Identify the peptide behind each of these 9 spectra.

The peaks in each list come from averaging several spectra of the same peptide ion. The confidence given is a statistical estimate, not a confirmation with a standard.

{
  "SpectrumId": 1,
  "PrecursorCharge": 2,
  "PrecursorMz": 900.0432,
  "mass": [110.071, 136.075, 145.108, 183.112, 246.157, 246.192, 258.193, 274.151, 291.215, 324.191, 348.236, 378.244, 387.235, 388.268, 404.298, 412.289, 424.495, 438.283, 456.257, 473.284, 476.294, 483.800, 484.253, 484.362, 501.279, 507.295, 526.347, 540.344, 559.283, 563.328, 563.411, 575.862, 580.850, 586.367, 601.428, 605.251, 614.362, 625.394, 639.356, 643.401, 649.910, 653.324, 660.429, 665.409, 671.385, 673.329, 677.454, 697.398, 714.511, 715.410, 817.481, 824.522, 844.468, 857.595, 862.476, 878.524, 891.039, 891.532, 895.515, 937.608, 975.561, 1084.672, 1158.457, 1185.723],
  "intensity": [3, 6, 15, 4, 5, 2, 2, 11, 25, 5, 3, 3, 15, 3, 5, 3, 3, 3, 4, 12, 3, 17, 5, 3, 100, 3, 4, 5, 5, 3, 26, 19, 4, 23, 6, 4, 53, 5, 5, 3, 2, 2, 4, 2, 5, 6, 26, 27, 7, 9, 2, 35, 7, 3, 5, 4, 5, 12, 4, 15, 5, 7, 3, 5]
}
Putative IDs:
#1 (itraq4)-ELNITFIFNK(itraq4)K(itraq4) | 0.99
Identified fragments: cleaved tag = 145.108 | a1 = 246.157 | b1 = 274.151 | y1 = 291.215 | b2 = 387.235 | a3 = 473.284 | b3-NH3 = 484.253 | b3 = 501.279 | y2 = 563.411 | a4 = 586.367 | b4 = 614.362 | y8++ = 649.910 | y3-NH3 = 660.429 | y3 = 677.454 | b5-H2O = 697.398 | b5 = 715.410 | y4 = 824.522 | b6-H2O = 844.468 | b6 = 862.476 | p-H2O++ = 891.039 | p-NH3++ = 891.532 | y5 = 937.608 | b7 = 975.561 | y6 = 1084.672 | y7 = 1185.723

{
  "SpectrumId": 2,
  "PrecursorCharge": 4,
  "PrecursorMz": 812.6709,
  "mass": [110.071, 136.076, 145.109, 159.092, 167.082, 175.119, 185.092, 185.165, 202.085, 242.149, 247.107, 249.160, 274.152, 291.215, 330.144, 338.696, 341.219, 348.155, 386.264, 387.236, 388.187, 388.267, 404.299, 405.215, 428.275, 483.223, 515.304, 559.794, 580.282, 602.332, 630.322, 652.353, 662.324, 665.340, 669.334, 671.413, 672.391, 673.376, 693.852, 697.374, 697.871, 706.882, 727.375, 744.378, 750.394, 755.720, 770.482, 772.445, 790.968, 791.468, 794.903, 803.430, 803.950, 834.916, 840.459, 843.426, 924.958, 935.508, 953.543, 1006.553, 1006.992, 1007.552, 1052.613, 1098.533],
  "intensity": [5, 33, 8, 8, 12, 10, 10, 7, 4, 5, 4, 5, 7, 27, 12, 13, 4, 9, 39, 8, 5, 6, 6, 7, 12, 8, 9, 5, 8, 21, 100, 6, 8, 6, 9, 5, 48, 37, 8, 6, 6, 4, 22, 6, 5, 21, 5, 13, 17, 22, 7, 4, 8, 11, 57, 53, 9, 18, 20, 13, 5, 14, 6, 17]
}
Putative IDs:
#1 (itraq4)-EINEPIIVPSYYPTTGPNPNTHGPPSRR | 0.99
Identified fragments: Imm-H = 110.071 | Imm-Y = 136.076 | cleaved tag = 145.109 | int PS-H2O = 167.082 | y1 = 175.119 | int PS = 185.092 | b1 = 274.152 | int PSY-H2O = 330.144 | int PSY = 348.155 | b2 = 387.236 | y4 = 515.304 | y10++ = 559.794 | a4 = 602.332 | b4 = 630.322 | y6-NH3 = 652.353 | y12++ = 665.340 | y13++ = 693.852 | b5 = 727.375 | y14++ = 744.378 | y15++ = 794.903 | y16-NH3++ = 834.916 | b6 = 840.459 | y16++ = 843.426 | y17++ = 924.958 | b7 = 953.543 | b8 = 1052.613 | y20++ = 1098.533

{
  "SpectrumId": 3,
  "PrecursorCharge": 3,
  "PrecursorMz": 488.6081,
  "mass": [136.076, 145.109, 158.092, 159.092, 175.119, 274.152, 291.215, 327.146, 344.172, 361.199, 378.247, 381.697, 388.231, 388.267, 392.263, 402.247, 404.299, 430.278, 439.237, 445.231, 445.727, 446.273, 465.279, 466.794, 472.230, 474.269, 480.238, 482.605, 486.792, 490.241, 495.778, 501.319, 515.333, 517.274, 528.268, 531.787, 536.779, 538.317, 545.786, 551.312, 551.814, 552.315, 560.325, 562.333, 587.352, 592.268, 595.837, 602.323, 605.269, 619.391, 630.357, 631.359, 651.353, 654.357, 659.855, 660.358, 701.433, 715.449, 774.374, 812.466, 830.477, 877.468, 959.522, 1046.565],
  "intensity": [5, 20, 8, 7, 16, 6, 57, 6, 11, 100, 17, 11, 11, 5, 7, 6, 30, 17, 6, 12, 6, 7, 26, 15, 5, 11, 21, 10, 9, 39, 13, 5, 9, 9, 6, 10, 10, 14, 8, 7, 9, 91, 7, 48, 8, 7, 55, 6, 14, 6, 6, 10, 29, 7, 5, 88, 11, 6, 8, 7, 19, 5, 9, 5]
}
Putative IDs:
#1 (itraq4)-ESLLK(itraq4)DEWR | 0.99
Identified fragments: cleaved tag = 145.109 | y1-NH3 = 158.092 | Imm-W = 159.092 | y1 = 175.119 | b1 = 274.152 | y2-NH3 = 344.172 | y2 = 361.199 | int K(itraq4)D = 388.231 | b5++ = 430.278 | y5++ = 439.237 | a3 = 446.273 | y3-H2O = 472.230 | b3 = 474.269 | p-H2O+++ = 482.605 | y3 = 490.241 | y6++ = 495.778 | int LK(itraq4)D = 501.319 | int K(itraq4)DE = 517.274 | b7++ = 552.315 | b4 = 587.352 | y8++ = 595.837 | y4 = 605.269 | int LK(itraq4)DE = 630.357 | y5 = 877.468

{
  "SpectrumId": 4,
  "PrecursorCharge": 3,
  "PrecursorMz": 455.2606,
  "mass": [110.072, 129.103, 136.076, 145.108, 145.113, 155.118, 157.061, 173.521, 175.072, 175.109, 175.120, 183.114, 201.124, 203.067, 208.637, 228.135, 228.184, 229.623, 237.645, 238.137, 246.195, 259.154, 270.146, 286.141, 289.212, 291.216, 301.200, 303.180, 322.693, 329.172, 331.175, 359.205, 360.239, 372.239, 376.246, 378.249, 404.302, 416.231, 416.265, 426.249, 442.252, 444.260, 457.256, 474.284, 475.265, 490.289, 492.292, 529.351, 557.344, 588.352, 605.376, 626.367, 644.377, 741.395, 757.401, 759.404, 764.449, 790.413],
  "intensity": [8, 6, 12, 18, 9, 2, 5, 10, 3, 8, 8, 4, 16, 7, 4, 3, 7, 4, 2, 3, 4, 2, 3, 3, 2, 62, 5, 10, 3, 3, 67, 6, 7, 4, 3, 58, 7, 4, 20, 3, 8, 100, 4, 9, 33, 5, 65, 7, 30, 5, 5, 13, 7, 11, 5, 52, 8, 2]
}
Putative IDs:
#1 (itraq4)-GEILSDINSK(itraq4) | 0.99
Identified fragments: cleaved tag = 145.108 | int SD-CO = 175.072 | int LS-H2O = 183.114 | int LS = 201.124 | int SD = 203.067 | int IN = 228.135 | y3-H2O++ = 237.645 | y3-NH3++ = 238.137 | y1 = 291.216 | b2 = 331.175 | y2-H2O = 360.239 | y2 = 378.249 | a3 = 416.265 | b3-H2O = 426.249 | b3 = 444.260 | y3-H2O = 474.284 | y3-NH3 = 475.265 | y3 = 492.292 | a4 = 529.351 | b4 = 557.344 | y4-NH3 = 588.352 | y4 = 605.376 | b5-H2O = 626.367 | b5 = 644.377 | b6-H2O = 741.395 | b6 = 759.404 | y6-NH3 = 790.413

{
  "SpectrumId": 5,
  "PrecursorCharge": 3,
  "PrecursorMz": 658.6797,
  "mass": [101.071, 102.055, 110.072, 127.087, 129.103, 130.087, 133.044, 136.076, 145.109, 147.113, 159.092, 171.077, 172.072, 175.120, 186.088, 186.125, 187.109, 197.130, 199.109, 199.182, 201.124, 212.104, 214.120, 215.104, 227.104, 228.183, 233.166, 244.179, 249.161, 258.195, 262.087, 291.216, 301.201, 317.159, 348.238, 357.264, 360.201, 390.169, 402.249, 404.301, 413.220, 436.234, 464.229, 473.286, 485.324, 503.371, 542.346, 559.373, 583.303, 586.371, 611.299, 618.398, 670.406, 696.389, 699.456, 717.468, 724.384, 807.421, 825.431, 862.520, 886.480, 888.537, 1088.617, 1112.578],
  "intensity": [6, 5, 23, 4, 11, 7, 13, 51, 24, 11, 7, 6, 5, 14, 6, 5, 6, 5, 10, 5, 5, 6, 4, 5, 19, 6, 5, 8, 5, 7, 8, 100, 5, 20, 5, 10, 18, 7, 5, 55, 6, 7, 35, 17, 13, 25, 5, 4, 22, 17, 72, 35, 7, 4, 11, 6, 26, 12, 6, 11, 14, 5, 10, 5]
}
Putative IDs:
#1 (itraq4)-GDFFITC(cam)TGNVDVIK(itraq4) | 0.99
Identified fragments: Imm-C(cam) = 133.044 | cleaved tag = 145.109 | int GN = 172.072 | int NV-CO = 186.125 | int VD-CO = 187.109 | int NV = 214.120 | int VD = 215.104 | int TC(cam) = 262.087 | y1 = 291.216 | b2 = 317.159 | y2 = 404.301 | a3 = 436.234 | b3 = 464.229 | y3 = 503.371 | a4 = 583.303 | b4 = 611.299 | y4 = 618.398 | a5 = 696.389 | y5-H2O = 699.456 | y5 = 717.468 | b5 = 724.384 | b6-H2O = 807.421 | b6 = 825.431 | y7 = 888.537

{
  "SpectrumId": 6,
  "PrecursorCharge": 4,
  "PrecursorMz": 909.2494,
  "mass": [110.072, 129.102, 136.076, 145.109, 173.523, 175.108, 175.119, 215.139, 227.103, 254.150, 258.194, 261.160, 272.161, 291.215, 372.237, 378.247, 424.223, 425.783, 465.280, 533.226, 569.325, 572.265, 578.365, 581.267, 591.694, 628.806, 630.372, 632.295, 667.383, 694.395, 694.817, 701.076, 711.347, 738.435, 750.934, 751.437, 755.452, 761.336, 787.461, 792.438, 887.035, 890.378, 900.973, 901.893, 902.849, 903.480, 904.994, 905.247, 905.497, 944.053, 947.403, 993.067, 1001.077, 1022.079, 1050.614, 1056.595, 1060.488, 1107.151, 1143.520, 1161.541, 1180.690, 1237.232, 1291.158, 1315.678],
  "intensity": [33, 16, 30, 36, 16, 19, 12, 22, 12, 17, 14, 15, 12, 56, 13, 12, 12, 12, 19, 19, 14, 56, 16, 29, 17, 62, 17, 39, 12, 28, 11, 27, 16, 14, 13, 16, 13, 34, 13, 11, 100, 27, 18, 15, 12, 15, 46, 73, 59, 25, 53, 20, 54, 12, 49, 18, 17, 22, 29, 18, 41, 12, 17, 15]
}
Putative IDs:
#1 (itraq4)-GGC(cam)NVEEGLTIFLVNNPGK(itraq4)ENGPVK(itraq4)ISSK(itraq4) | 0.99
Identified fragments: cleaved tag = 145.109 | int LT = 215.139 | int GPV = 254.150 | int IF = 261.160 | int GLT = 272.161 | y1 = 291.215 | y2 = 378.247 | y5++ = 425.783 | y3 = 465.280 | b4 = 533.226 | y4 = 578.365 | y13+++ = 591.694 | b5 = 632.295 | y17+++ = 738.435 | b6 = 761.336 | y18+++ = 787.461 | y13++ = 887.035 | b7 = 890.378 | p-NH3++++ = 904.994 | p-NH3++++ isotope = 905.247 | p-NH3++++ 2nd isotope = 905.497 | y14++ = 944.053 | b8 = 947.403 | y15++ = 1001.077 | y16++ = 1050.614 | b9 = 1060.488 | y17++ = 1107.151 | b10-H2O = 1143.520 | b10 = 1161.541 | y18++ = 1180.690 | y19++ = 1237.232

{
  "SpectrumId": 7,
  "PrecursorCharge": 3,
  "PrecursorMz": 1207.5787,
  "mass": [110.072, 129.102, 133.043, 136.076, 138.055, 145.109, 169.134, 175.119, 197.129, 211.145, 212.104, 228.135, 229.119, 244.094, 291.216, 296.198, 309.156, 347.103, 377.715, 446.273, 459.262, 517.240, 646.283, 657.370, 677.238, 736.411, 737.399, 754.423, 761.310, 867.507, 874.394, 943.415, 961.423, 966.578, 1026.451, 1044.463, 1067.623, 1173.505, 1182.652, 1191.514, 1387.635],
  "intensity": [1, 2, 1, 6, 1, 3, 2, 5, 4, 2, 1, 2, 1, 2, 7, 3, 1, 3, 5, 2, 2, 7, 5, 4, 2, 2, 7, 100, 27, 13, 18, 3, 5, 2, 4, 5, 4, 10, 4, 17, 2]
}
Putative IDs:
#1 (itraq4)-EQDEDISTEPVVYIC(cam)GEC(cam)GIDTVIPPNASLR | 0.99
Identified fragments: Imm-C(cam) = 133.043 | Imm-Y = 136.076 | cleaved tag = 145.109 | int PV-CO = 169.134 | y1 = 175.119 | int PV = 197.129 | int IP = 211.145 | int PN = 212.104 | int DI = 229.119 | int QD = 244.094 | int PVV = 296.198 | int PPN = 309.156 | int C(cam)GE = 347.103 | y7++ = 377.715 | y4 = 446.273 | int PVVY = 459.262 | b3 = 517.240 | b4 = 646.283 | y6 = 657.370 | y7-H2O = 736.411 | y7-NH3 = 737.399 | y7 = 754.423 | b5 = 761.310 | y8 = 867.507 | b6 = 874.394 | b7-H2O = 943.415 | b7 = 961.423 | y9 = 966.578 | b8-H2O = 1044.463 | y10 = 1067.623 | b9-H2O = 1173.505 | y11 = 1182.652 | b9 = 1191.514 | b11 = 1387.635

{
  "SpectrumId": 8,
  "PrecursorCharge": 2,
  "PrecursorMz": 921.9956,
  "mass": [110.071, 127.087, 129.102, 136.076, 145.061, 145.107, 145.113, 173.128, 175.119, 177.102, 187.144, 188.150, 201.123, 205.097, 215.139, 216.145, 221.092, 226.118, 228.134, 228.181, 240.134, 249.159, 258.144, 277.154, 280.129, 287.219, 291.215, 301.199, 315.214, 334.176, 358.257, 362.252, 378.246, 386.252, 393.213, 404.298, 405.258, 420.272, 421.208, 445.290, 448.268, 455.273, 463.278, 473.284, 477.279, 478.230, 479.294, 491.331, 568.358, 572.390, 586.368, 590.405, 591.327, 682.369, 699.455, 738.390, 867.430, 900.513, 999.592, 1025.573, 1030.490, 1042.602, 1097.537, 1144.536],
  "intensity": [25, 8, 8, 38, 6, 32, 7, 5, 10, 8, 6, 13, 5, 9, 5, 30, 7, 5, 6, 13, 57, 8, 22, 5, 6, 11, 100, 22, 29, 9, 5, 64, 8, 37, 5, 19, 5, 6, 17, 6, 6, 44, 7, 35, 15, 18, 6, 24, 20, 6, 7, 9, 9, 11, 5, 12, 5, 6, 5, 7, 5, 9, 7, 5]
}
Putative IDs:
#1 (itraq4)-AVASILNYEFNDAK(itraq4) | 0.99
Identified fragments: Imm-Y = 136.076 | cleaved tag = 145.107 | int SI-CO = 173.128 | a1 = 188.150 | int SI = 201.123 | b1 = 216.145 | int LN = 228.134 | int VAS-H2O = 240.134 | int VAS = 258.144 | a2 = 287.219 | y1 = 291.215 | b2 = 315.214 | a3 = 358.257 | y2 = 362.252 | b3 = 386.252 | a4 = 445.290 | b4-H2O = 455.273 | b4 = 473.284 | y3 = 477.279 | b5-H2O = 568.358 | b5 = 586.368 | y4 = 591.327 | b6 = 699.455 | y5 = 738.390 | y6 = 867.430 | y7 = 1030.490 | y8 = 1144.536

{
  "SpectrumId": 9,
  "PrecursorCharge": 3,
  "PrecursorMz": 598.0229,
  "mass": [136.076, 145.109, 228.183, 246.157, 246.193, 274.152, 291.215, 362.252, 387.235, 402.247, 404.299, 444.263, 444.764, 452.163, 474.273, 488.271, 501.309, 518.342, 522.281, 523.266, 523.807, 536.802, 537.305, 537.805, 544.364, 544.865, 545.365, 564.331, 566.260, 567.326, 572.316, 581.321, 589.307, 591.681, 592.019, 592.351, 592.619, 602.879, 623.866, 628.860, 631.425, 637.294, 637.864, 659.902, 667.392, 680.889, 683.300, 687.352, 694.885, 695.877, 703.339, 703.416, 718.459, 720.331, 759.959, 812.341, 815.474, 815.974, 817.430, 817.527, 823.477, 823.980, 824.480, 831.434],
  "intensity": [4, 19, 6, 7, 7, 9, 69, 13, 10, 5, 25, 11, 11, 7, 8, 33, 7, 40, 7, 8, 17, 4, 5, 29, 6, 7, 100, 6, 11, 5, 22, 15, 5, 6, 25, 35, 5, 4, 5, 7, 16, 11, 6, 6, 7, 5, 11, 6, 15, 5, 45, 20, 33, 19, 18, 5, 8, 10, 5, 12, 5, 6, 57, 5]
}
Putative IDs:
#1 (itraq4)-EISNDK(itraq4)VSINIK(itraq4) | 0.99
Identified fragments: cleaved tag = 145.109 | a1 = 246.157 | b1 = 274.152 | y1 = 291.215 | b2 = 387.235 | y2 = 404.299 | b3 = 474.273 | b6++ = 488.271 | y3 = 518.342 | b7++ = 537.805 | y7++ = 545.365 | b8-H2O++ = 572.316 | b8++ = 581.321 | int SNDK(itraq4) = 589.307 | p-H2O+++ = 592.019 | p-NH3+++ = 592.351 | y8++ = 602.879 | b9-H2O++ = 628.860 | y4 = 631.425 | b9++ = 637.864 | y9++ = 659.902 | b10++ = 694.885 | b5 = 703.339 | y10++ = 703.416 | y5 = 718.459 | y11++ = 759.959 | y6 = 817.527

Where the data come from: Species: Plasmodium falciparum. Fragmentation: HCD.